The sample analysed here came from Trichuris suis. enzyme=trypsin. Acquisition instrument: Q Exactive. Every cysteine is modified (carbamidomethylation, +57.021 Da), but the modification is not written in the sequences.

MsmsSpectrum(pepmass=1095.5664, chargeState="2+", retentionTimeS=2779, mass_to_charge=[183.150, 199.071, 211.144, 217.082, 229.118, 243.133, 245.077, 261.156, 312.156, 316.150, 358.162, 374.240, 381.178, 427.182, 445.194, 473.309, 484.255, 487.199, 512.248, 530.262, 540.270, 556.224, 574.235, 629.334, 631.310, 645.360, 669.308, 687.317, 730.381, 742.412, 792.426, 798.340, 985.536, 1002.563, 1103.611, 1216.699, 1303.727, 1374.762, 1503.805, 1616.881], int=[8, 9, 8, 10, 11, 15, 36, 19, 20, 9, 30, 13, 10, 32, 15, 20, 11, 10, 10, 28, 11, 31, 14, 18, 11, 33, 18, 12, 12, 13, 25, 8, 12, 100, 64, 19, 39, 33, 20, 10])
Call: ESLDELEASITPLFGDVLNK
Certainty: 99%
Modifications: none | Calculated monoisotopic mass: 2189.1103 Da | Error: +3.6 ppm | Cleavages seen: 14 of 19 | Precursor neutral mass: 2189.118 Da
Peak assignments: [(183.150, "int. PL-CO"), (199.071, "b2-H2O"), (211.144, "int. PL"), (217.082, "b2"), (229.118, "int. LD"), (243.133, "int. EL"), (245.077, "int. DE"), (261.156, "y2"), (312.156, "b3-H2O"), (316.150, "int. SLD"), (358.162, "int. LDE"), (374.240, "y3"), (427.182, "b4-H2O"), (445.194, "b4"), (473.309, "y4"), (530.262, "int. PLFGD"), (556.224, "b5-H2O"), (574.235, "b5"), (629.334, "int. PLFGDV"), (645.360, "y6"), (669.308, "b6-H2O"), (687.317, "b6"), (792.426, "y7"), (985.536, "y9-NH3"), (1002.563, "y9"), (1103.611, "y10"), (1216.699, "y11"), (1303.727, "y12"), (1374.762, "y13"), (1503.805, "y14"), (1616.881, "y15")]